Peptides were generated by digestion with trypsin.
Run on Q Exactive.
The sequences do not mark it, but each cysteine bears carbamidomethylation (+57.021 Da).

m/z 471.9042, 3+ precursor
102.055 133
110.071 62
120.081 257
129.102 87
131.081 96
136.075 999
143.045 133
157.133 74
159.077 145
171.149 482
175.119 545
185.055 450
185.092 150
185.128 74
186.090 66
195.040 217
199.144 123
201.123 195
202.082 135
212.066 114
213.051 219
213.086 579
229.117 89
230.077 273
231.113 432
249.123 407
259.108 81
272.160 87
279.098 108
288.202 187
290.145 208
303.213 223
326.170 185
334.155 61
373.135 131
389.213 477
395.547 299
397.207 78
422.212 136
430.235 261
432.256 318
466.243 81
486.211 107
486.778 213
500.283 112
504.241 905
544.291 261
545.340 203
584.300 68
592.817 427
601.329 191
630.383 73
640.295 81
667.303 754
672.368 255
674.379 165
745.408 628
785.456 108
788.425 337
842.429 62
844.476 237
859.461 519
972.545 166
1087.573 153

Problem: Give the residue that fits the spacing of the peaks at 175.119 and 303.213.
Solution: A difference of 128.094 is observed; it matches lysine (K), residue mass 128.095.

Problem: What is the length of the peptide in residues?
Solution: It has 12 residues.

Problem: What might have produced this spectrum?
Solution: DNPDIANEIEKR (confidence 99%)

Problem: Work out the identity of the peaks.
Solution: 102.055 -> Imm-E; 175.119 -> y1+; 202.082 -> a2+; 212.066 -> b2-H2O+; 213.051 -> b2-NH3+; 230.077 -> b2+; 303.213 -> y2+; 326.170 -> internal-PDI; 395.547 -> y10+++; 397.207 -> internal-PDIA; 430.235 -> y7++; 432.256 -> y3+; 486.778 -> y8++; 544.291 -> y9++; 545.340 -> y4+; 584.300 -> y10-NH3++; 592.817 -> y10++; 640.295 -> internal-PDIANE; 674.379 -> y5+; 788.425 -> y6+; 842.429 -> y7-NH3+; 859.461 -> y7+; 972.545 -> y8+; 1087.573 -> y9+